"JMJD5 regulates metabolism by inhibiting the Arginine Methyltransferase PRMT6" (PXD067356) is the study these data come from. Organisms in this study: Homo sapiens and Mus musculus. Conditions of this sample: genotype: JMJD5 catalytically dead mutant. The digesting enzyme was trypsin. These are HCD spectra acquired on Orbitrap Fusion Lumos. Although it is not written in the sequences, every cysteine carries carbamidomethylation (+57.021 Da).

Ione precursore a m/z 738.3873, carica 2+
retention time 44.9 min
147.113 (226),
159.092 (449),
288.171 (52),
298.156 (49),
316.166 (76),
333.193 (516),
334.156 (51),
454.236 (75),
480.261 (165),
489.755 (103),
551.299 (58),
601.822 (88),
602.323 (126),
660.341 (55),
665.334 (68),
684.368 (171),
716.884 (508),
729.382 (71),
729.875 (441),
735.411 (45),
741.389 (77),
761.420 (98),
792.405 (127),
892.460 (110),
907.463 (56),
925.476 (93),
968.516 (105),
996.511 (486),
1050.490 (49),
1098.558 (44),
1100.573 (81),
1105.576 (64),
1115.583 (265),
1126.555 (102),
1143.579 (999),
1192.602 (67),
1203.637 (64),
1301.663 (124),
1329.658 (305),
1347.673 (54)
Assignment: [Carbamyl]-ILREEGPSAFWK
Match confidence: likely, 80%
Also possible: -
Fragment ions:
- y1 +K, 147.11
- y2 +W, 333.19
- y3 +F, 480.26
- y4 +A, 551.30
- y7 +GPS, 792.41
- y9 +EE, 1050.49
- y11 2+ +LR, 660.34
- b5, 684.37
- b6 +G, 741.39
- b8 +PS, 925.48
- b9 +A, 996.51
- b10 +F, 1143.58
- b11 +W, 1329.66
- b11 2+, 665.33
- y2-NH3, 316.17
- y11-H2O, 1301.66
- b8-H2O, 907.46
- b8-H2O 2+, 454.24
- b9-H2O 2+, 489.76
- b10-NH3, 1126.56
- a9, 968.52
- a10, 1115.58
- p-H2O 2+, 729.38
- p-NH3 2+, 729.88
- internal-FW, 334.16
- immonium W, 159.09